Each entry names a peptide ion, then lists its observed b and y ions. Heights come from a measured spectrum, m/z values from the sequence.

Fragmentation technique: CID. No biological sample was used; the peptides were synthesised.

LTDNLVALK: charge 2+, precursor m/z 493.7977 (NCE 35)
147.113,4 y1 / 215.139,23 b2 / 260.197,5 y2 / 330.166,3 b3 / 331.234,25 y3
430.302,15 y4 / 437.256,5 y8 2+ / 444.209,3 b4 / 543.386,5 y5 / 557.293,6 b5
656.361,9 b6 / 657.429,12 y6 / 727.398,3 b7 / 772.456,100 y7 / 840.483,7 b8
873.504,20 y8

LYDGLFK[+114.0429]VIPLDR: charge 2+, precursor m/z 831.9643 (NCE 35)
290.146,2 y2 / 392.182,2 b3 / 403.230,2 y3 / 449.203,5 b4 / 500.283,100 y4
525.785,1 b8 2+ / 551.324,4 y8 2+ / 562.287,3 b5 / 613.367,33 y5 / 630.853,2 b10 2+
636.377,5 y10 2+ / 687.395,4 b11 2+ / 693.891,10 y11 2+ / 709.356,6 b6 / 712.435,21 y6
775.422,12 y12 2+ / 951.493,12 b7 / 954.573,14 y7 / 1050.562,18 b8 / 1101.641,17 y8
1163.646,66 b9 / 1214.726,2 y9 / 1271.747,3 y10 / 1373.783,1 b11 / 1386.774,2 y11
1488.810,4 b12

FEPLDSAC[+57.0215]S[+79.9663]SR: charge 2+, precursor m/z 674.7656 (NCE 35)
262.151,2 y2 / 277.118,5 b2 / 429.149,2 y3 / 431.642,1 y7 2+ / 488.184,27 y8 2+
536.710,100 y9 2+ / 589.180,3 y4 / 601.231,1 y10 2+ / 602.282,5 b5 / 660.217,2 y5
747.249,6 y6 / 760.351,3 b7 / 862.276,6 y7 / 975.360,1 y8 / 1072.413,16 y9

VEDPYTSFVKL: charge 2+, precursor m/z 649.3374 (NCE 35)
229.118,28 b2 / 260.197,46 y2 / 344.145,36 b3 / 359.265,5 y3 / 441.198,3 b4
477.768,16 y8 2+ / 506.334,9 y4 / 535.282,45 y9 2+ / 583.790,45 b10 2+ / 593.366,23 y5
599.803,4 y10 2+ / 604.261,9 b5 / 694.413,11 y6 / 705.309,18 b6 / 792.341,7 b7
857.477,4 y7 / 939.409,9 b8 / 954.529,84 y8 / 1038.478,83 b9 / 1069.556,100 y9
1166.573,3 b10 / 1198.599,4 y10

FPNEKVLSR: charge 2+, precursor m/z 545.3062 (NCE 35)
175.119,4 y1 / 245.128,6 b2 / 262.151,7 y2 / 301.703,1 y5 2+ / 359.171,2 b3
375.235,14 y3 / 414.734,8 b7 2+ / 423.246,27 y7 2+ / 471.772,100 y8 2+ / 474.303,21 y4
488.214,10 b4 / 602.398,22 y5 / 616.309,5 b5 / 715.377,3 b6 / 731.441,18 y6
828.461,7 b7 / 845.484,20 y7 / 915.493,2 b8 / 942.537,2 y8

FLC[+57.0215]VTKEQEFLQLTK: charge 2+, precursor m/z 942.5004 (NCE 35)
361.245,14 y3 / 421.190,39 b3 / 489.303,15 y4 / 503.782,3 y8 2+ / 520.259,13 b4
602.387,20 y5 / 621.307,14 b5 / 632.351,3 y10 2+ / 641.810,7 b10 2+ / 682.875,15 y11 2+
698.352,11 b11 2+ / 732.409,21 y12 2+ / 749.401,39 b6 / 762.382,14 b12 2+ / 812.424,97 y13 2+
818.924,20 b13 2+ / 868.966,21 y14 2+ / 878.498,93 y7 / 1006.557,44 y8 / 1135.599,100 y9
1263.694,42 y10 / 1282.614,20 b10 / 1364.742,70 y11 / 1395.698,30 b11 / 1463.810,23 y12
1523.756,20 b12 / 1623.841,8 y13 / 1636.840,17 b13 / 1736.925,1 y14 / 1737.888,10 b14

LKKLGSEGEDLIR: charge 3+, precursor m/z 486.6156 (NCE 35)
175.119,6 y1 / 242.186,8 b2 / 270.697,1 b5 2+ / 288.203,13 y2 / 314.213,1 b6 2+
323.182,1 y5 2+ / 351.693,2 y6 2+ / 370.281,8 b3 / 378.734,9 b7 2+ / 401.287,26 y3
407.245,5 b8 2+ / 459.730,2 y8 2+ / 471.766,6 b9 2+ / 516.314,43 y4 / 529.280,22 b10 2+
540.387,2 b5 / 544.783,5 y10 2+ / 585.822,4 b11 2+ / 608.830,100 y11 2+ / 627.419,4 b6
642.364,7 b12 2+ / 645.357,10 y5 / 672.878,92 y12 2+ / 702.378,36 y6 / 756.461,4 b7
813.483,4 b8 / 831.421,4 y7 / 975.474,4 y9 / 1088.558,3 y10

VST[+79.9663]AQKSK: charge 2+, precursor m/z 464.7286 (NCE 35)
147.113,4 y1 / 187.108,11 b2 / 234.145,12 y2 / 245.653,3 y4 2+ / 281.171,2 y5 2+
362.240,20 y3 / 368.122,13 b3 / 371.678,30 y6 2+ / 391.676,3 b7 2+ / 415.194,100 y7 2+
439.159,6 b4 / 490.298,16 y4 / 561.336,44 y5 / 567.217,10 b5 / 695.312,7 b6
742.349,21 y6 / 782.344,7 b7 / 829.382,11 y7

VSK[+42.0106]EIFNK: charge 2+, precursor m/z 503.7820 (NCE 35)
147.113,3 y1 / 187.108,13 b2 / 243.632,6 b4 2+ / 261.156,26 y2 / 300.174,2 b5 2+
357.213,11 b3 / 373.708,1 b6 2+ / 408.224,63 y3 / 410.732,100 y6 2+ / 454.248,85 y7 2+
486.256,39 b4 / 521.308,31 y4 / 599.340,36 b5 / 650.351,78 y5 / 746.408,22 b6
820.456,82 y6 / 860.451,16 b7 / 907.488,42 y7

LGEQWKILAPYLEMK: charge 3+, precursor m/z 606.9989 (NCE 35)
260.644,2 y4 2+ / 278.153,6 y2 / 300.155,2 b3 / 371.698,1 b6 2+ / 390.702,49 y6 2+
407.196,1 y3 / 426.220,36 y7 2+ / 428.214,13 b4 / 482.762,3 y8 2+ / 484.782,16 b8 2+
520.280,39 y4 / 539.304,4 y9 2+ / 568.827,7 b10 2+ / 614.293,13 b5 / 650.358,1 b11 2+
683.343,7 y5 / 696.391,5 y11 2+ / 706.900,3 b12 2+ / 742.388,7 b6 / 760.421,6 y12 2+
771.422,6 b13 2+ / 780.396,100 y6 / 824.942,8 y13 2+ / 836.942,7 b14 2+ / 851.433,34 y7
853.453,18 y14 2+ / 855.472,12 b7 / 964.517,9 y8 / 968.556,10 b8 / 1039.594,22 b9

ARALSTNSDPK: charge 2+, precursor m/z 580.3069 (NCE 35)
228.146,18 b2 / 244.166,9 y2 / 250.153,4 b5 2+ / 299.183,10 b3 / 300.677,3 b6 2+
331.161,2 y6 2+ / 359.193,4 y3 / 401.214,7 b8 2+ / 412.267,20 b4 / 431.219,4 y8 2+
446.225,10 y4 / 458.728,24 b9 2+ / 466.738,16 y9 2+ / 499.299,18 b5 / 507.254,19 b10 2+
544.788,41 y10 2+ / 560.267,22 y5 / 600.346,8 b6 / 661.315,5 y6 / 714.389,9 b7
748.347,53 y7 / 801.421,8 b8 / 861.431,25 y8 / 916.448,100 b9 / 932.468,15 y9
1013.501,93 b10